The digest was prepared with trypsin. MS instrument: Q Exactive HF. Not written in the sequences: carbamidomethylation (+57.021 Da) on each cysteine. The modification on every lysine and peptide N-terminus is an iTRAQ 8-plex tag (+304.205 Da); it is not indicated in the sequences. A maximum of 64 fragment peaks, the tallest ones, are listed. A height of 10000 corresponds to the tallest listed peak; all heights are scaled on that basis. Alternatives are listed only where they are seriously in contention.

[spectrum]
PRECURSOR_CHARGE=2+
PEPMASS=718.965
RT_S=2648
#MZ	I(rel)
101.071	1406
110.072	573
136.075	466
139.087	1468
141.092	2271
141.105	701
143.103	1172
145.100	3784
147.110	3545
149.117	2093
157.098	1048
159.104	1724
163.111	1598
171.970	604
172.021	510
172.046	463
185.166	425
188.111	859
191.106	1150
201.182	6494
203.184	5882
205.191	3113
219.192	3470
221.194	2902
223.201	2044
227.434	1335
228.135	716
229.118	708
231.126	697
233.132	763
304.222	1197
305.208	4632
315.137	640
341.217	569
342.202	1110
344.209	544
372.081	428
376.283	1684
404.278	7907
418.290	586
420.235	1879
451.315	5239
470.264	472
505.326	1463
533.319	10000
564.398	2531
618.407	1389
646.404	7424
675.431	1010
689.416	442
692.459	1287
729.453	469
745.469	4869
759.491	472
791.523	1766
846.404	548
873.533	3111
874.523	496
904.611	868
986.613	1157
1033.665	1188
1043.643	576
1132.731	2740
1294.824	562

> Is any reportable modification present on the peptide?
No, none to report.

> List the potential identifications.
VELVQLK - very strong, 99%

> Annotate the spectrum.
mz,ion
451.315,y1
564.398,y2
692.459,y3
791.523,y4
904.611,y5
404.278,b1
533.319,b2
646.404,b3
745.469,b4
873.533,b5
986.613,b6
675.431,y3-NH3
376.283,a1
505.326,a2
618.407,a3
228.135,VQ internal
341.217,LVQ internal
342.202,ELV internal
101.071,imm(Q)
305.208,whole tag

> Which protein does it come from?
cGMP-dependent protein kinase (PRKG1, A0A452EB93), residues 168 to 174 (shared; other genes: 1).